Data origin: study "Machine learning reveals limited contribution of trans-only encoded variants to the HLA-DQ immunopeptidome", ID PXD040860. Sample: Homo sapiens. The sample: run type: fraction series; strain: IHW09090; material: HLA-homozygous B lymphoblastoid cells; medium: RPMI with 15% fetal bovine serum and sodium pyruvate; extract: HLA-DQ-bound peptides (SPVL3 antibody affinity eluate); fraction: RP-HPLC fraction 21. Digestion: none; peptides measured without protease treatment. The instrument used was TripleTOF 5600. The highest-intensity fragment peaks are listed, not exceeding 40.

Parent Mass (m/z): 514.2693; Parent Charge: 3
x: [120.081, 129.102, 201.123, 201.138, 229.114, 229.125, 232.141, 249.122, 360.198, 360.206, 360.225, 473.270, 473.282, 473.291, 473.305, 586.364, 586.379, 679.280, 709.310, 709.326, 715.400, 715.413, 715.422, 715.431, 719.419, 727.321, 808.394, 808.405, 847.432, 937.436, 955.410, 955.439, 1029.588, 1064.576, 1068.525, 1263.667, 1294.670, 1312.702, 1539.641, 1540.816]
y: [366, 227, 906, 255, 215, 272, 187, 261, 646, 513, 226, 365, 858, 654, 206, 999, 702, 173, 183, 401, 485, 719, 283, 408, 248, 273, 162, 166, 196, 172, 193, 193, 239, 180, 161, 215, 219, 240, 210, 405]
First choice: DLGPEGGTVELIQGR 99%
Theoretical neutral mass: 1539.7893 Da
Mass error: -2.1 ppm
Bond coverage: 8 of 14
Protein: Endoglin (ENG, P17813)
Residues: 496-510
Peaks accounted for: 201.12 = a2 | 229.11 = b2 | 232.14 = y2 | 360.20 = y3 | 473.28 = y4 | 586.36 = y5 | 709.31 = b8-18 | 715.41 = y6 | 727.32 = b8 | 808.39 = b9-18 | 937.44 = b10-18 | 955.44 = b10 | 1029.59 = y10 | 1068.53 = b11 | 1294.67 = y13-18 | 1312.70 = y13